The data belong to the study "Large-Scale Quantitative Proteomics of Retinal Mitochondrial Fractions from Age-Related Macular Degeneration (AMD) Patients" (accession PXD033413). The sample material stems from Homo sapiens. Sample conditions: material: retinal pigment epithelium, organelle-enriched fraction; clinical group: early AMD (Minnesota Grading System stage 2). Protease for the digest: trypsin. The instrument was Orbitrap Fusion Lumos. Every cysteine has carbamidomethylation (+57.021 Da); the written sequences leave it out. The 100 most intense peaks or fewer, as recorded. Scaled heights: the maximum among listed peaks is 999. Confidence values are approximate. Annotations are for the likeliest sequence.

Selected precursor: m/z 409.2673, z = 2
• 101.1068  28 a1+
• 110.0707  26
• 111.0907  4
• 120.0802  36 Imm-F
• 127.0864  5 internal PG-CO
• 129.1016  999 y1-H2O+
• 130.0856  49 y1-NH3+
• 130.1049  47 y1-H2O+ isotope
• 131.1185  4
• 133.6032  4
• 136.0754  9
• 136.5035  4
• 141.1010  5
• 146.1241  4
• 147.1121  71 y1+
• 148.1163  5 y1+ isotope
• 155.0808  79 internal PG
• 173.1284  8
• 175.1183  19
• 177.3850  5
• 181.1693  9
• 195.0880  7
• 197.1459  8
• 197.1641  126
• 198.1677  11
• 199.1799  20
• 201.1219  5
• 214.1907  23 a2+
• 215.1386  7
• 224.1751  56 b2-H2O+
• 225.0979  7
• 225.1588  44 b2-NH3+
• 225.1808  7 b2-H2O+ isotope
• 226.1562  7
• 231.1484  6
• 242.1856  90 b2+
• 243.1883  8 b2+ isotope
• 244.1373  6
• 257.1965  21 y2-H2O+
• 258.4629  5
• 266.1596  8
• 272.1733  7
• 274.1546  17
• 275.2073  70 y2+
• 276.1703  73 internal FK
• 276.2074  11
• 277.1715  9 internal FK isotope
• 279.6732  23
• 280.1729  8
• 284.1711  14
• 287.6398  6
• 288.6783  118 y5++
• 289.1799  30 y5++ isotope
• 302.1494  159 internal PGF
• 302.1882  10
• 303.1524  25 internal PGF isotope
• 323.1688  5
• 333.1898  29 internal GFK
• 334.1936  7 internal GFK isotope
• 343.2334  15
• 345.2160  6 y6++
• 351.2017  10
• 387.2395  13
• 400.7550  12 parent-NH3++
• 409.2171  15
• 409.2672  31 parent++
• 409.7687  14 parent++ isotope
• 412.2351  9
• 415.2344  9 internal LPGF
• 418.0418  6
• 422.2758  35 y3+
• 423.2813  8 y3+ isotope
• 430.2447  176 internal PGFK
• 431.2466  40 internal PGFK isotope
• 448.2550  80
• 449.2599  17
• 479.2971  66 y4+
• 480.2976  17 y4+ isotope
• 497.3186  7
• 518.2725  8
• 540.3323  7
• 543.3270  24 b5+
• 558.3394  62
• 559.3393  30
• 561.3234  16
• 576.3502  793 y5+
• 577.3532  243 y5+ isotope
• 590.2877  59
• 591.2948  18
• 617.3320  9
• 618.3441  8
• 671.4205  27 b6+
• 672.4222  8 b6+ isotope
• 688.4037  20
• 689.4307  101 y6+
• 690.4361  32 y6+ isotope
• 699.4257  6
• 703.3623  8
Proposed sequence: KLPGFKK
Est. probability: 0.99
Molecular formula: C40H68N10O8
Precursor mass error: -2.6 ppm
Intensity explained: 81%
Cleavages seen: 6 of 6
Protein's organism: Homo sapiens
Precursor neutral mass: 816.520 Da
Order taken from the database: none